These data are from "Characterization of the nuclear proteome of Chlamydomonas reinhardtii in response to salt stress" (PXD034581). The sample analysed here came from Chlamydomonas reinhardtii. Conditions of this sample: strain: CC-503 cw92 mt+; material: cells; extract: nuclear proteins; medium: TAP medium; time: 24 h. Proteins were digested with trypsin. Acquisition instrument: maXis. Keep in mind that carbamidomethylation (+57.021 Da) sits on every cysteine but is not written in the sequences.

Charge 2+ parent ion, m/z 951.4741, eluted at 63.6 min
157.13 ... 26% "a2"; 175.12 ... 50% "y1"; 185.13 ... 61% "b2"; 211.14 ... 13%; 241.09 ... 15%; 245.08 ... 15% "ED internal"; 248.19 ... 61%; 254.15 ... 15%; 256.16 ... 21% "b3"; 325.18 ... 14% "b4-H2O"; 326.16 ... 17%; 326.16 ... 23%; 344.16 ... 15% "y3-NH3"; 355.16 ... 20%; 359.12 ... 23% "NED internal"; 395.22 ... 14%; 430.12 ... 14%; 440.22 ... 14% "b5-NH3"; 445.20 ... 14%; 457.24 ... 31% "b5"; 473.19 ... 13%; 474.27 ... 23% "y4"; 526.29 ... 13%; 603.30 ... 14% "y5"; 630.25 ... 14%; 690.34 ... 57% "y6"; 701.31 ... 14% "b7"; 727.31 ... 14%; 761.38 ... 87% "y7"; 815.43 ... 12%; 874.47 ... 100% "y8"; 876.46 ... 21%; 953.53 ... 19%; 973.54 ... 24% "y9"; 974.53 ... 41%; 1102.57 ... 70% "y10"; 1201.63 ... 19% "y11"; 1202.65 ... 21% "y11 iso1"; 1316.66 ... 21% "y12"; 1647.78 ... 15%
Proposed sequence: LAASNEDVEVLASELGER (high)
Modifications: none | Chemical formula: C79H132N22O32 | Monoisotopic mass: 1900.9378 Da | Mass error: -2.2 ppm | Explained intensity: 66% | Bonds covered: 13 of 17 | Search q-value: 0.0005 | Protein match: Uncharacterized protein (CHLRE_06g303500v5, A8INC7) | Organism: Chlamydomonas reinhardtii | Observed mass: 1900.934 Da